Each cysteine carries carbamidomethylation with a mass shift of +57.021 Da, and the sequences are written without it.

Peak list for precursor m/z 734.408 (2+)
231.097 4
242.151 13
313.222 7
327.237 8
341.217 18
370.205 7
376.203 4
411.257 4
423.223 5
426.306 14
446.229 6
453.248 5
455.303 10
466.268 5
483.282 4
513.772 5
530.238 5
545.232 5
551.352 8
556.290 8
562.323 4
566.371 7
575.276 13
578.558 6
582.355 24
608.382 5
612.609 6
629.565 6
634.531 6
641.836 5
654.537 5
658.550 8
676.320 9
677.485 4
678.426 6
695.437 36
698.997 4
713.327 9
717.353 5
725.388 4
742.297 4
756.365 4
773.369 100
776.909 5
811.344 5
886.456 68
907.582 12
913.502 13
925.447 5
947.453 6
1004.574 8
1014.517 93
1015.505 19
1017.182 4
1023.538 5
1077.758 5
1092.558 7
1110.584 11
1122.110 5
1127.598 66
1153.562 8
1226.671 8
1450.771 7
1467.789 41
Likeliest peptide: AGLVLQLPTEAEAR - almost certain
Modified residues: none
Elemental formula: C64H110N18O21
Calculated mass: 1466.8093 Da
Matched intensity: 60%
Neutral mass: 1466.801 Da
Assigned peaks:
m/z 773.369: y7
m/z 1014.517: y9
m/z 886.456: y8
m/z 1127.598: y10
m/z 695.437: b7
m/z 582.355: b6
m/z 341.217: b4
m/z 242.151: b3
m/z 575.276: y5
m/z 1110.584: y10-NH3
m/z 676.320: y6
m/z 1004.574: b10-H2O
m/z 1226.671: y11
m/z 313.222: a4
m/z 446.229: y4
m/z 678.426: b7-NH3
m/z 231.097: int. TE
m/z 725.388: prec-H2O(2+)

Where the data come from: Proteins were proteolysed with trypsin. The spectra were recorded on timsTOF Pro.